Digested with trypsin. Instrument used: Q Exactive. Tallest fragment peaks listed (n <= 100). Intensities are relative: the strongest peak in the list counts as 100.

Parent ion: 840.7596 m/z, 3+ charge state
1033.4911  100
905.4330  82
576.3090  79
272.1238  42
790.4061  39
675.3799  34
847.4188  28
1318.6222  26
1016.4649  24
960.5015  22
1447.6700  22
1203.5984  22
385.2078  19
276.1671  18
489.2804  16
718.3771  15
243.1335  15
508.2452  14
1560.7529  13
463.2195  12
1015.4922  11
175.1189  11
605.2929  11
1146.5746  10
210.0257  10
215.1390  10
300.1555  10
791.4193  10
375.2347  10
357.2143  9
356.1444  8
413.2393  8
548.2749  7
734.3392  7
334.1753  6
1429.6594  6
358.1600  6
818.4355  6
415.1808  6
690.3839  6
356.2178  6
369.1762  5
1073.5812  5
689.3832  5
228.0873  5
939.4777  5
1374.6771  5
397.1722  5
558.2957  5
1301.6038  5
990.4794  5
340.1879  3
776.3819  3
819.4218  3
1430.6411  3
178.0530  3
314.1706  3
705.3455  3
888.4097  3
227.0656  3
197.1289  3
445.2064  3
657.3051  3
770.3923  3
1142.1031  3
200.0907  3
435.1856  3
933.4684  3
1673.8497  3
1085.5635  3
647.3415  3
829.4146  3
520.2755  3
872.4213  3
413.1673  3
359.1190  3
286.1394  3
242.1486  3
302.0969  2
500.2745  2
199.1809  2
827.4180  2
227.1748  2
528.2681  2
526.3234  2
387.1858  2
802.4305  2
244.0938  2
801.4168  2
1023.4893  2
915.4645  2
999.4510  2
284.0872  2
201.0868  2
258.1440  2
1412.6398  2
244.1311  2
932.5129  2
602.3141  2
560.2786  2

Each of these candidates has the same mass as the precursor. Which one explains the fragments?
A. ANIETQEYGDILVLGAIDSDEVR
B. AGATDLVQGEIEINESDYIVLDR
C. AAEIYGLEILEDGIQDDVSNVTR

Chosen: C (AAEIYGLEILEDGIQDDVSNVTR). Ion types: b and y; matched: 2 for A, 1 for B and 23 for C.

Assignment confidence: 90%
Marked peaks: 1033.4911 -> y9; 905.4330 -> y8; 576.3090 -> y5; 272.1238 -> b3; 790.4061 -> y7; 675.3799 -> y6; 847.4188 -> b8; 1318.6222 -> y12; 1016.4649 -> y9-NH3; 960.5015 -> b9; 1447.6700 -> y13; 1203.5984 -> y11; 385.2078 -> b4; 276.1671 -> y2; 489.2804 -> y4; 718.3771 -> b7; 243.1335 -> int(EI); 508.2452 -> y9-H2O++; 1560.7529 -> y14; 463.2195 -> int(EIYG); 175.1189 -> y1; 605.2929 -> b6; 1146.5746 -> y10; 215.1390 -> int(EI-CO); 300.1555 -> int(GLE); 375.2347 -> y3; 357.2143 -> a4; 413.2393 -> int(GLEI); 548.2749 -> b5; 334.1753 -> int(IYG); 1429.6594 -> y13-H2O; 358.1600 -> int(LED); 415.1808 -> int(LEDG); 690.3839 -> a7; 356.2178 -> int(LEI); 1073.5812 -> b10; 1374.6771 -> b13; 558.2957 -> y5-H2O; 1301.6038 -> y12-NH3; 819.4218 -> a8; 1430.6411 -> y13-NH3; 314.1706 -> int(AEI); 888.4097 -> y8-NH3; 829.4146 -> b8-H2O; 520.2755 -> a5; 359.1190 -> int(QDD); 286.1394 -> int(DGI); 242.1486 -> int(IQ); 302.0969 -> int(EDG); 199.1809 -> int(IL-CO); 227.1748 -> int(IL); 244.0938 -> int(QD); 284.0872 -> int(EDG-H2O); 201.0868 -> int(AE); 244.1311 -> a3; 932.5129 -> a9